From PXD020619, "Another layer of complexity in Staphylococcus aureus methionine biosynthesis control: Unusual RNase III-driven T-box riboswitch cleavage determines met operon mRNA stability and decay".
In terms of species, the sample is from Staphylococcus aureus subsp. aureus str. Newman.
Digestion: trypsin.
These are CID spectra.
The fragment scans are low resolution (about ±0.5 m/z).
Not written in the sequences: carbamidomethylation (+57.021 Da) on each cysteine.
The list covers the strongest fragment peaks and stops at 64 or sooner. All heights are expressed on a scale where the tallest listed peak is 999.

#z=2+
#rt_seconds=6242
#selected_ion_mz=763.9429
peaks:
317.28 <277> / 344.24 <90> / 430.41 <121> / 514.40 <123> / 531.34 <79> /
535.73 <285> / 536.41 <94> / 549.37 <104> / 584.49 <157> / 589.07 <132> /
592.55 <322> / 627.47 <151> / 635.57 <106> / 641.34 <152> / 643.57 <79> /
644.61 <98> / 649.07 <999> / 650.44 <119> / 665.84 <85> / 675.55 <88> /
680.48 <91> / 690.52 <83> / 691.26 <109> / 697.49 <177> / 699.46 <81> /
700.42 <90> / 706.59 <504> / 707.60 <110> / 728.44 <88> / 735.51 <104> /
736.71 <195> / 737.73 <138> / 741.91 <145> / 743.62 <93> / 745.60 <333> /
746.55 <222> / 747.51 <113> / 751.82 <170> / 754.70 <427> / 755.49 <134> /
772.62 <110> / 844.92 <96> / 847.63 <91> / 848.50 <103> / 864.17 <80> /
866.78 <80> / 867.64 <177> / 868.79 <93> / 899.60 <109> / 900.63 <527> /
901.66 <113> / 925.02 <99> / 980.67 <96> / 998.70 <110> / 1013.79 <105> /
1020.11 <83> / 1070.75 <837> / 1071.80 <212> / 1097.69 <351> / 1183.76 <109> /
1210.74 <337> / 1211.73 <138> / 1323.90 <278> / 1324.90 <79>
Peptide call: DDLLGLKENVIIGK
Match confidence: firm, 99%
PTMs: none
Calculated mass: 1525.8716 Da
Error: -0.2 ppm
Matched intensity: 57%
Cleavages seen: 12 of 13
Source protein: DNA-directed RNA polymerase subunit beta' (rpoC, P60284)
Position in protein: 1160-1173
Assigned peaks: 649.07 y12²⁺, 1070.75 y10, 900.63 y8, 706.59 y13²⁺, 754.70 p-H2O²⁺, 1097.69 b10, 1210.74 b11, 592.55 y11²⁺, 1323.90 b12, 317.28 y3, 1071.80 y10 isotope, 627.47 b6, 1211.73 b11 isotope, 514.40 b5, 430.41 y4, 901.66 y8 isotope, 998.70 b9, 772.62 y7, 1183.76 y11, 1013.79 y9, 980.67 b9-H2O, 344.24 b3, 643.57 y6, 1324.90 b12 isotope